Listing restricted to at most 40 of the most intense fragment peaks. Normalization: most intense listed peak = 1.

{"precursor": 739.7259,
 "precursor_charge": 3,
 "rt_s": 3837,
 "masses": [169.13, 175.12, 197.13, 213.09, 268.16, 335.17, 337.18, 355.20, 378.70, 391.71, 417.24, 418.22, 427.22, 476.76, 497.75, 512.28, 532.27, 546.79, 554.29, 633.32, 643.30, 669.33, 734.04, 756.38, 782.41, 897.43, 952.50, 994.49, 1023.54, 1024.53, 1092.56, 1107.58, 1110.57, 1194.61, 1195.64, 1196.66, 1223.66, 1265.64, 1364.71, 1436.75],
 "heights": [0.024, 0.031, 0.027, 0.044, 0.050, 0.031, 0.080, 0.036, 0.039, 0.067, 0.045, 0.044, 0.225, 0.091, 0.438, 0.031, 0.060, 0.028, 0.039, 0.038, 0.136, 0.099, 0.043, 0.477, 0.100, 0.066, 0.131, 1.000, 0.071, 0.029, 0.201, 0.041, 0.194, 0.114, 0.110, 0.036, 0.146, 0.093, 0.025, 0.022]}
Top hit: [Acetyl]-SRLEDIPVASLPDLHDIER 0.90
Mods: acetylation on the N-terminus | Molecular formula: C96H157N27O33 | Calculated monoisotopic mass: 2216.1437 Da | From protein: Thyroglobulin (TG, P01266) | Residues: 1370-1388 | Precursor neutral mass: 2216.156 Da
Fragment annotation: int. PV-CO at 169.13, y1 at 175.12, int. PV at 197.13, int. PD at 213.09, int. PVA at 268.16, y5^2 at 335.17, int. PVAS at 355.20, b6^2 at 378.70, y6^2 at 391.71, y3 at 417.24, b7-H2O^2 at 418.22, b7^2 at 427.22, b8^2 at 476.76, y8^2 at 497.75, b9^2 at 512.28, y4 at 532.27, b10-H2O^2 at 546.79, y9^2 at 554.29, y11^2 at 633.32, b5 at 643.30, y5 at 669.33, prec-NH3^3 at 734.04, b6 at 756.38, y6 at 782.41, y7 at 897.43, b8 at 952.50, y8 at 994.49, b9 at 1023.54, b10-H2O at 1092.56, y9 at 1107.58, b10 at 1110.57, y10 at 1194.61, b11 at 1223.66, y11 at 1265.64, y12 at 1364.71

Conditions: This one is from Homo sapiens. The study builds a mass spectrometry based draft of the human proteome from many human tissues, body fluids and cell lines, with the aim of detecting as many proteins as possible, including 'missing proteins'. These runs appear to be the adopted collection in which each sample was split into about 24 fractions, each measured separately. The digest was prepared with trypsin. Fragmented using HCD.